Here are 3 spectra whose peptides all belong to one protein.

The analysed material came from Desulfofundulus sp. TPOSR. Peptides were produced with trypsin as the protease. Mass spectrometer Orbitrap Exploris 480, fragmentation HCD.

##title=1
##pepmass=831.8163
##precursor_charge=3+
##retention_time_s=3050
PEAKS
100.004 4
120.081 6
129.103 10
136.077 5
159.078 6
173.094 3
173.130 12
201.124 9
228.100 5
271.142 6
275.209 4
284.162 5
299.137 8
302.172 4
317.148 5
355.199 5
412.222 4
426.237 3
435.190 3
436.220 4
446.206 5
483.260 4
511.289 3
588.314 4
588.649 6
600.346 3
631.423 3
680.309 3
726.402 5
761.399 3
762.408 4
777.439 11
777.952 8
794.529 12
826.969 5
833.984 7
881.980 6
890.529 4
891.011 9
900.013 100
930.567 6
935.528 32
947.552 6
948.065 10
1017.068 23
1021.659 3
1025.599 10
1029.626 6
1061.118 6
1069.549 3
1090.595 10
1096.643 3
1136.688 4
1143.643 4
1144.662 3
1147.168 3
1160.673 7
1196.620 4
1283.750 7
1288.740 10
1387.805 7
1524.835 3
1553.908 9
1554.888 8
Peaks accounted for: immonium F = 120.081, y1-H2O = 129.103, a2 = 173.130, b2 = 201.124, internal-GVN = 271.142, b3-H2O = 284.162, b3 = 302.172, b4-H2O = 355.199, b5-H2O = 426.237, b6-H2O = 483.260, b7 = 600.346, y14++ = 777.439, y7 = 794.529, y15++ = 833.984, y16++ = 890.529, y17++ = 947.552, y9 = 1021.659, y19++ = 1025.599, y20++ = 1061.118, y21++ = 1096.643, y10 = 1136.688, y22++ = 1147.168, y11 = 1283.750, y14 = 1553.908
Top hit: SLTAAGVNLLGNVFN[Deamidated]NIPRPLLAK [good, 95%]

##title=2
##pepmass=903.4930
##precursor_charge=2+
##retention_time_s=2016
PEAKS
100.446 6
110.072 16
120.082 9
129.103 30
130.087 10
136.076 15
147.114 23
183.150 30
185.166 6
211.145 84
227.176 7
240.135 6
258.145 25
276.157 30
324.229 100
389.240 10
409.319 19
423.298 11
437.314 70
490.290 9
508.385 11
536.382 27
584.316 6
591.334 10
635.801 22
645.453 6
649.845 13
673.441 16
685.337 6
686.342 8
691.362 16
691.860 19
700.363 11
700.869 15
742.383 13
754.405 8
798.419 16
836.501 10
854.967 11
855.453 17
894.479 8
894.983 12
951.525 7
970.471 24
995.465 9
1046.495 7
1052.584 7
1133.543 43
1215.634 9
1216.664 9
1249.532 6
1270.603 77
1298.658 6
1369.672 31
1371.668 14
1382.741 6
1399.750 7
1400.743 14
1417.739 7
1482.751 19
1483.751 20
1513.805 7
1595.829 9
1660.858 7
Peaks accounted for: immonium H = 110.072, y1-H2O = 129.103, y1-NH3 = 130.087, immonium Y = 136.076, y1 = 147.114, a2 = 183.150, b2 = 211.145, internal-LI = 227.176, y2-H2O = 258.145, y2 = 276.157, b3 = 324.229, y3 = 389.240, a4 = 409.319, b4 = 437.314, y4 = 490.290, a5 = 508.385, b5 = 536.382, y5 = 591.334, y10++ = 635.801, b11-H2O++ = 649.845, b6 = 673.441, y11++ = 685.337, b12-H2O++ = 700.363, b12-H2O++ M+1 = 700.869, y6 = 754.405, y13++ = 798.419, b7 = 836.501, y14++ = 854.967, y7 = 855.453, parent-H2O++ = 894.479, parent-NH3++ = 894.983, b8 = 951.525, y8 = 970.471, b9 = 1052.584, y9 = 1133.543, b10 = 1215.634, y10 = 1270.603, b11-H2O = 1298.658, y11 = 1369.672, b12-H2O = 1399.750, b12 = 1417.739, y12 = 1482.751, y12 M+1 = 1483.751, y13 = 1595.829
Top hit: PLILVHYDTYTTIEK [firm, 99%]

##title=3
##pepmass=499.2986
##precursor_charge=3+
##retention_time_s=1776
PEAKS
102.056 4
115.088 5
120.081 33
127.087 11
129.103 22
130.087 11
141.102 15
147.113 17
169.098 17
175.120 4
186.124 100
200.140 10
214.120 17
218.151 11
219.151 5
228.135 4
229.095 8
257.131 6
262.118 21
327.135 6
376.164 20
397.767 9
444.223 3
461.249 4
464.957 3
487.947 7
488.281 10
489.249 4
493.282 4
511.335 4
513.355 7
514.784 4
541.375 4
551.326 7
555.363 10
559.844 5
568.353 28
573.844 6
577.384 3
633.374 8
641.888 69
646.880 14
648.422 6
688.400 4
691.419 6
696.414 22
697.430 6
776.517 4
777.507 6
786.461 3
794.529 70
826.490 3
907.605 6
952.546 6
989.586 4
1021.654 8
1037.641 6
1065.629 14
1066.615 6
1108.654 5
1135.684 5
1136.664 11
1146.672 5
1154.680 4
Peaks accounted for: immonium F = 120.081, y1-H2O = 129.103, y1-NH3 = 130.087, y1 = 147.113, a2 = 186.124, y2-H2O = 200.140, b2 = 214.120, y2 = 218.151, internal-NI = 228.135, internal-NN = 229.095, internal-FN = 262.118, internal-FNN = 376.164, y7++ = 397.767, internal-FNNI = 489.249, y9++ = 511.335, y5 = 541.375, y10-NH3++ = 559.844, y10++ = 568.353, internal-PRPLL = 577.384, y11-NH3++ = 633.374, y11++ = 641.888, internal-PRPLLA = 648.422, y12++ = 691.419, y7-NH3 = 777.507, y7 = 794.529, y8 = 907.605, y9 = 1021.654, y10 = 1135.684
Top hit: NVFNNIPRPLLAK [firm, 99%]

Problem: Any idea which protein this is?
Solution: DRTGG domain-containing protein (SAMN02745219_01242, A0A1M6EMC6, Desulfofundulus thermosubterraneus).

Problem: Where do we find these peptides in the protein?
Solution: SLTAAGVNLLGNVFNNIPRPLLAK (154-177), NVFNNIPRPLLAK (165-177), PLILVHYDTYTTIEK (298-312).

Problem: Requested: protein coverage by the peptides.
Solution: They account for 39 of the protein's 349 residues (11%).